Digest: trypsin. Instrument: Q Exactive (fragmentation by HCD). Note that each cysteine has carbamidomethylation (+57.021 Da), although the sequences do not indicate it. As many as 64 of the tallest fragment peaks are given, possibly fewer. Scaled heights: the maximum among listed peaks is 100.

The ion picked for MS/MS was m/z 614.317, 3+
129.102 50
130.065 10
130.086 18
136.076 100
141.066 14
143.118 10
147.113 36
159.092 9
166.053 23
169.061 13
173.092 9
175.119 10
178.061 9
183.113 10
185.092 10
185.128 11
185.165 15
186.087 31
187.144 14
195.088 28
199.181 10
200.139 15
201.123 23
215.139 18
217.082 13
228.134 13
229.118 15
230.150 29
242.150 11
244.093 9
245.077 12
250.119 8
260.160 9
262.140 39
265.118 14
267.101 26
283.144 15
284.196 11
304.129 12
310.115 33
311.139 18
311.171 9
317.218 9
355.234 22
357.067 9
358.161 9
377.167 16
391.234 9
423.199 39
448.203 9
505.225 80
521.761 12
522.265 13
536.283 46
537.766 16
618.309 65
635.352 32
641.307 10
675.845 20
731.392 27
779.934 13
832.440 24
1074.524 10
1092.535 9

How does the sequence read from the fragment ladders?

The precursor ion (m/z 614.317, charge 3+) has a neutral mass of 1839.929 Da.

Starting from water plus a proton (19.018), the y series reads from the C-terminus:
y1 147.113: +128.095 = K
y2 262.140: +115.027 = D
y3 377.167: +115.027 = D
y4 448.203: +71.036 = A
y5 505.225: +57.022 = G
y6 618.309: +113.084 = L/I
y7 731.392: +113.083 = L/I
y8 832.440: +101.048 = T
Interval from the last y ion to the full peptide (MH+): 1008.50 = an unresolved gap

b fragments, read from the N-terminus, starting with one proton (1.007):
b2 195.088: +194.081 = a gap (could be G + H, in either order)
b3 310.115: +115.027 = D
b4 423.199: +113.084 = L/I
b5 536.283: +113.084 = L/I
b6 635.352: +99.069 = V

The complement of y 832.440 lies 374.15 from b 635.352: an unresolved gap

Putting the steps together: (194.081 Da)DLLV(374.15 Da)TLLGADDK. This is not a full sequence. Mass does not tell L from I, so L stands for either.

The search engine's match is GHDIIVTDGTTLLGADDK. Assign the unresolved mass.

194.081: GH, 194.080 by calculation
374.15: TDGT, 374.144 by calculation
Its calculated mass is 1839.921 Da, and the precursor gives 1839.929.

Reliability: very strong
Peaks accounted for:
y1-H2O	129.102
y1-NH3	130.086
y1	147.113
b2	195.088
internal-LGA	242.150
internal-GAD	244.093
y2	262.140
internal-LLG	284.196
b3	310.115
internal-LLGA	355.234
y3	377.167
b4	423.199
y4	448.203
y5	505.225
b5	536.283
y6	618.309
b6	635.352
y7	731.392
y8	832.440
b11-H2O	1092.535